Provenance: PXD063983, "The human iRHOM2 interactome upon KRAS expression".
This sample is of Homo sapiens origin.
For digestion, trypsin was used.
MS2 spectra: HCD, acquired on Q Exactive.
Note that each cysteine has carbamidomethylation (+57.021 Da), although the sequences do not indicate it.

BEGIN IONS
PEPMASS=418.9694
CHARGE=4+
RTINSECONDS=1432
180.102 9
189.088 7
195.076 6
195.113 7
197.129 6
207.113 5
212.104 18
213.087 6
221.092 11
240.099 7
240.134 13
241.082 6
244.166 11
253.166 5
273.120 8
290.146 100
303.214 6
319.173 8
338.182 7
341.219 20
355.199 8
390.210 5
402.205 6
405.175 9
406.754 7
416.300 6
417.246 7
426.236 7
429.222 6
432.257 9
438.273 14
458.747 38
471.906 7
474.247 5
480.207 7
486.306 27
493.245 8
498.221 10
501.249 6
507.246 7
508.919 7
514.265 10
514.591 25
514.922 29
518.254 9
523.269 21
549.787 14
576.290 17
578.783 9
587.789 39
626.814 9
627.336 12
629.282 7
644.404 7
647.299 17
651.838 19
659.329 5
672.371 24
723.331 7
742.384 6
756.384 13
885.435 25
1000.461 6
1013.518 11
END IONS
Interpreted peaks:
y2 +DR: 290.15
y3 +N[Deamidated]: 405.18
y4 +L: 518.25
y5 +E: 647.30
y6 2+ +R: 402.21
y7 2+ +L: 458.75
y8 2+ +E: 523.27
y9 2+ +E: 587.79
y10 2+ +K: 651.84
y2-NH3: 273.12
y8-H2O 2+: 514.27
y9-H2O 2+: 578.78
Peptide: LQEKEELRELN[Deamidated]DR, 99%
PTMs: deamidation on N11 | Molecular formula: C69H117N21O27 | Theoretical neutral mass: 1671.8428 Da | Mass error: +3.4 ppm | Explained intensity: 35% | Cleavages seen: 9 of 12 | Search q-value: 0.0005 | Precursor neutral mass: 1671.848 Da | Residues whose order the peaks leave open: L1-E3, D12-R13